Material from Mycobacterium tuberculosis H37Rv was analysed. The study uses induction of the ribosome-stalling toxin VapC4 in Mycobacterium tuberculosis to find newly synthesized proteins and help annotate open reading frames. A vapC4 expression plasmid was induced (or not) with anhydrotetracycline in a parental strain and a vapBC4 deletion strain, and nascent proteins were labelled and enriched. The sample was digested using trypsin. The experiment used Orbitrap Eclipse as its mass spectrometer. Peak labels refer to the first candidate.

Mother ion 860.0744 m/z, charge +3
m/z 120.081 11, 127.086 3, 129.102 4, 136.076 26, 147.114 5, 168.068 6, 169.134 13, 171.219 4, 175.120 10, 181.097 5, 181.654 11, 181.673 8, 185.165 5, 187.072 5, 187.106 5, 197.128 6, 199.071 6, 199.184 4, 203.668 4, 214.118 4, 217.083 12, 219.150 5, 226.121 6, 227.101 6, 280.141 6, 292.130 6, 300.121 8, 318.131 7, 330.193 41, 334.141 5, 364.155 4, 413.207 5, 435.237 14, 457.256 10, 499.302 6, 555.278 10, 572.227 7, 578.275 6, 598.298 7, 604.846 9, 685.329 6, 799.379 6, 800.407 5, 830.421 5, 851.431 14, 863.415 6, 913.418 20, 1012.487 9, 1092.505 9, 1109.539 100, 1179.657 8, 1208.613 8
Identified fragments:
120.081,immonium F
136.076,immonium Y
169.134,VP-CO internal
175.120,y1
187.072,AD internal
197.128,VP internal
199.071,b2-H2O
214.118,VN internal
217.083,b2
292.130,YQ internal
300.121,b3-H2O
318.131,b3
334.141,FAD internal
413.207,b4-H2O
435.237,y3
555.278,y9^2
598.298,y4
685.329,y5
799.379,y6
863.415,b8
913.418,y7
1012.487,y8
1092.505,y9-NH3
1109.539,y9
1208.613,y10
Proposed peptide: TDTLFADVSEYQVPVNNSYPYR, probability 99%
Modifications: none
Chemical formula: C116H168N28O39
Calculated monoisotopic mass: 2577.2023 Da
Precursor error: -0.4 ppm
Explained intensity: 62%
Cleavages seen: 12 of 21
From protein: Uncharacterized protein Rv3766 (Rv3766, O69731)
Protein's organism: Mycobacterium tuberculosis
Neutral mass: 2577.201 Da
Order taken from the database: T1-D2, L4-V8, S9-Q12, P20-Y21